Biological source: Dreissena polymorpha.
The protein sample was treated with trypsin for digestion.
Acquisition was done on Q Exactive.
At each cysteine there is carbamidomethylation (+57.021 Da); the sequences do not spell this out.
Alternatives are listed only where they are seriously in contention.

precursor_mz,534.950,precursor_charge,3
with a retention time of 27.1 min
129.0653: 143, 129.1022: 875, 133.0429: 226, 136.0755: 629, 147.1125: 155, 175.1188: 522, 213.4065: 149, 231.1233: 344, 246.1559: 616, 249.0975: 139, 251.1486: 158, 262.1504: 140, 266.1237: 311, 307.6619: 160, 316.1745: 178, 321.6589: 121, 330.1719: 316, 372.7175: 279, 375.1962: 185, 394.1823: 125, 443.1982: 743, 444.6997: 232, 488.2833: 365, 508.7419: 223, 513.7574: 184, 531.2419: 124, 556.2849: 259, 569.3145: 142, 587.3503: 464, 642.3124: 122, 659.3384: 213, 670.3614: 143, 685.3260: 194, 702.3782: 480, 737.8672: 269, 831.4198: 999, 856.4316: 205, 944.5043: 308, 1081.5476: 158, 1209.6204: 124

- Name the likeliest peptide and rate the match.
  KHQQHIEDVLEAR 99%

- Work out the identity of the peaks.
  - 175.1188: y1
- 246.1559: y2
- 251.1486: int. HI
- 266.1237: int. HQ
- 321.6589: b5-17^2+
- 330.1719: b5^2+
- 375.1962: y3
- 394.1823: int. HQQ
- 488.2833: y4
- 531.2419: int. HQQH
- 587.3503: y5
- 642.3124: b5-17
- 659.3384: b5
- 702.3782: y6
- 737.8672: y12^2+
- 831.4198: y7
- 944.5043: y8
- 1209.6204: y10